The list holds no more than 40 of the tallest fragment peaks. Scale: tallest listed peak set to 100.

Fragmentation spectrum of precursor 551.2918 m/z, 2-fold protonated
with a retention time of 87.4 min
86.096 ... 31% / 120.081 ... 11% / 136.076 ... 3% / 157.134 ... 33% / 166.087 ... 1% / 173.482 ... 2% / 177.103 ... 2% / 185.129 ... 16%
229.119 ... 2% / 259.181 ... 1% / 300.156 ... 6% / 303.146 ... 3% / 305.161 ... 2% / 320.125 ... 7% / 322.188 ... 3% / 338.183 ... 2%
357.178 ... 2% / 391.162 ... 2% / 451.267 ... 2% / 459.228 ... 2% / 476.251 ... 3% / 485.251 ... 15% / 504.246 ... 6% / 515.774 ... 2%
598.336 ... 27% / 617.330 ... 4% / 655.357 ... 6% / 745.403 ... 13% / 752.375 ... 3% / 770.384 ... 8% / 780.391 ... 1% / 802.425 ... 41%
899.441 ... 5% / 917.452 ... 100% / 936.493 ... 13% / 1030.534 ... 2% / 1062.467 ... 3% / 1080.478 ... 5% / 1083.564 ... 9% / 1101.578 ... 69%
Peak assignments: 86.096 (L/I immonium), 120.081 (F immonium), 136.076 (Y immonium), 157.134 (a2), 166.087 (y1), 185.129 (b2), 229.119 (internal-LD), 300.156 (b3), 305.161 (y2-NH3), 320.125 (internal-DGF), 322.188 (y2), 357.178 (b4), 459.228 (y7 2+), 476.251 (a5), 485.251 (y3), 504.246 (b5), 515.774 (y8 2+), 598.336 (y4), 617.330 (b6), 745.403 (y5), 780.391 (b7), 802.425 (y6), 899.441 (y7-H2O), 917.452 (y7), 936.493 (b8), 1030.534 (y8), 1101.578 (parent)
Leading candidate: ALDGFIYRF (confidence 99%)
Elemental formula: C54H76N12O13
Precursor mass error: +3.2 ppm
Bond coverage: 8 of 8
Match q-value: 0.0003
Protein: Kelch repeat and BTB domain-containing protein 11 (KBTBD11, O94819)
Protein's organism: Homo sapiens
Observed mass: 1100.569 Da

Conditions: Sample source (organism): Homo sapiens. The peptides were not produced by a protease digestion step. Tandem mass spectra were obtained on Orbitrap Fusion.